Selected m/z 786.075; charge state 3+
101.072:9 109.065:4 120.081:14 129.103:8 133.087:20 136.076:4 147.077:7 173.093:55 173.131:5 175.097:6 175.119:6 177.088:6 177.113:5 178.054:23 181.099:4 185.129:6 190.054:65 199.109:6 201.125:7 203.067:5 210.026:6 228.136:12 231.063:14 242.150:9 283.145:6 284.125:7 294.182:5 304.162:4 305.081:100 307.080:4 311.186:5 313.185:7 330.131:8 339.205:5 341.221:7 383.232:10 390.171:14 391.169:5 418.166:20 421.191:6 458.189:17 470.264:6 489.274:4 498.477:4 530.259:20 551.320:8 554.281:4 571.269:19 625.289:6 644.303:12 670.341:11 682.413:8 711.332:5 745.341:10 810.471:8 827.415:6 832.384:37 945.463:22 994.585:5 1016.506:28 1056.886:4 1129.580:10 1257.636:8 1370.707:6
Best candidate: (ac)-M(ox)DLPTLASVLQLALSTNPEER - high
PTMs: acetylation on the N-terminus and oxidation on M1
Calculated mass: 2355.1992 Da
Bonds covered: 14 of 20
Order taken from the database: P4-V9, P18-E19
Peak assignments: 101.072 imm. Q, 173.131 internal LS-CO, 175.119 y1+, 181.099 internal PT-H2O, 185.129 internal LA, 190.054 b1+, 199.109 internal PT, 201.125 internal LS, 242.150 internal LQ, 304.162 y2+, 305.081 b2+, 313.185 internal QLA, 341.221 internal VLQ, 383.232 internal PTLA, 390.171 a3+, 418.166 b3+, 470.264 internal PTLAS, 530.259 y4+, 644.303 y5+, 711.332 b6-H2O+, 745.341 y6+, 832.384 y7+, 945.463 y8+, 1016.506 y9+, 1129.580 y10+, 1257.636 y11+, 1370.707 y12+

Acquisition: Sampled organism(s): Marchantia polymorpha. The study sets up miniTurbo-based proximity biotin labelling in the liverwort Marchantia polymorpha, using the plasma membrane SNARE proteins MpSYP12A and MpSYP13B as baits. Streptavidin pulldowns are compared with a Myc co-immunoprecipitation approach to identify candidate interactors of each SNARE. Digestion was done with trypsin. MS instrument: Q Exactive | fragmentation: HCD.